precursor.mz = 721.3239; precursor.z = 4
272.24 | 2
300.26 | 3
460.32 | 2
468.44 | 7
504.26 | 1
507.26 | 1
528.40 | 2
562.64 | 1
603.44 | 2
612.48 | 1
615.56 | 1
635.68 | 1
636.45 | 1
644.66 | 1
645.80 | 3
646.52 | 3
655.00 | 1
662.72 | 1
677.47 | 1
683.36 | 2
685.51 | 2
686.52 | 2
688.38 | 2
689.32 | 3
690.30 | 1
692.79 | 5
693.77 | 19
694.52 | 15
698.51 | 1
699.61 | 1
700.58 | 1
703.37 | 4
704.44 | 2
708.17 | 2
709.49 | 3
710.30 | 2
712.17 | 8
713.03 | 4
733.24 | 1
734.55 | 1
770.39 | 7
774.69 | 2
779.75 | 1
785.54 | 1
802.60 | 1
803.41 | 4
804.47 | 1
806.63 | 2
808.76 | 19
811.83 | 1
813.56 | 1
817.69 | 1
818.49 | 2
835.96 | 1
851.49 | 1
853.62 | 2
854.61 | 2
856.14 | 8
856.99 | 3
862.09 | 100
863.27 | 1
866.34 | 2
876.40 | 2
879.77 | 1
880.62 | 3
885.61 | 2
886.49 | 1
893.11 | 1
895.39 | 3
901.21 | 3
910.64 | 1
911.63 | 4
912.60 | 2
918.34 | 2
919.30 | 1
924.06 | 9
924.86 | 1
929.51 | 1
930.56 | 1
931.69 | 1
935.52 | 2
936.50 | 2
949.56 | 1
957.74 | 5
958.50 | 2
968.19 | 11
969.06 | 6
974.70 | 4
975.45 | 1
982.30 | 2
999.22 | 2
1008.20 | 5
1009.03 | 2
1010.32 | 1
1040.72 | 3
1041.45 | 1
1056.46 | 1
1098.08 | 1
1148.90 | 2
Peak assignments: 862.09 y(21)+++ | 808.76 y(20)+++ | 924.06 y(22)+++ | 468.44 y(8)++ | 803.41 b(6) | 300.26 b(2) | 1040.72 y(17)++ | 688.38 b(5) | 806.63 y(13)++ | 804.47 b(6) isotope
Candidate: IWC[+57.0215]DLDPSHFWTC[+57.0215]NDPQGHVEIR
Estimated probability: 99%
Mods: carbamidomethylation on C3 and carbamidomethylation on C13; Theoretical neutral mass: 2881.2701 Da; Precursor error: -1.2 ppm; Order taken from the database: D4-L5, P7-F10, W11-D15, P16-R23

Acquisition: The biological material was derived from Magallana gigas. Conditions of this sample: material: gill mitochondria; extract: phosphoprotein-enriched mitochondrial proteins. enzyme=trypsin. MS2 resolution: low (0.5 m/z tolerance).